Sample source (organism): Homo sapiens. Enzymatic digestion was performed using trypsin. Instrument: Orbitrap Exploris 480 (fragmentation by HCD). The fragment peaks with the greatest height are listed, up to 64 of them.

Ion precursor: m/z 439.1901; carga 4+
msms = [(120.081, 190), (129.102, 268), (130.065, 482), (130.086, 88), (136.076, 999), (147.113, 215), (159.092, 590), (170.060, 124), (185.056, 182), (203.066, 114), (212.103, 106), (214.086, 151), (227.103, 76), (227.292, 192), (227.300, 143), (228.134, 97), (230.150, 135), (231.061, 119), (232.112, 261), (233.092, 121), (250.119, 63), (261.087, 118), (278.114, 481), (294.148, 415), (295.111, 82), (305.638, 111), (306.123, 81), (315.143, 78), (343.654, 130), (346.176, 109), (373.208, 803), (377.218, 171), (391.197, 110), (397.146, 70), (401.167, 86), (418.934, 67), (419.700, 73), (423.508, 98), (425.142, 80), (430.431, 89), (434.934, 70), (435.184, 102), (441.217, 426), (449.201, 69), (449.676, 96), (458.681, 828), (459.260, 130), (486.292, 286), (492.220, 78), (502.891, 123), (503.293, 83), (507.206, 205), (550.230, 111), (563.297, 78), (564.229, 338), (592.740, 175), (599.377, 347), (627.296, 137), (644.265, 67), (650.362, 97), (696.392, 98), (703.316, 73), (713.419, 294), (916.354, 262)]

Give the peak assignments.
147.113 (y1+ +K), 294.148 (y2+ +M[+15.9949]), 441.217 (y3+ +F), 627.296 (y4+ +W), 419.700 (y6++ +PN), 231.061 (b2+ +N[+0.9840]D), 425.142 (b4+ +GH), 401.167 (b7++ +YRG), 916.354 (b8+ +D), 458.681 (b8++), 306.123 (b8+++), 507.206 (b9++ +P), 564.229 (b10++ +N), 129.102 (y1-H2O+), 130.086 (y1-NH3+), 230.150 (y2-CH4SO+), 377.218 (y3-CH4SO+), 563.297 (y4-CH4SO+), 305.638 (y4-NH3++), 449.676 (b8-H2O++), 203.066 (a2+), 397.146 (a4+), 434.934 (precursor-NH3++++), 212.103 (int. PN), 295.111 (int. FM[+15.9949]), 492.220 (int. YRGD), 120.081 (immonium F), 136.076 (immonium Y), 159.092 (immonium W), 435.184 (precursor-NH3++++ 13C)

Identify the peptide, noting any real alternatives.
N[+0.9840]DGHYRGDPNWFM[+15.9949]K
ID confidence: almost certain

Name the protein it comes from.
Transgelin (TAGLN, Q01995), residues 141 to 154.

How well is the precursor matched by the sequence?
The calculated m/z equals 439.1901; accordingly, the error equals -0.1 ppm.

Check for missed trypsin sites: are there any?
The missed-cleavage count is 1, with no cut after R6.

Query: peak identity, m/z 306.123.
That peak, m/z 306.123, is b8+++: the first 8 residues (NDGHYRGD), charge 3+.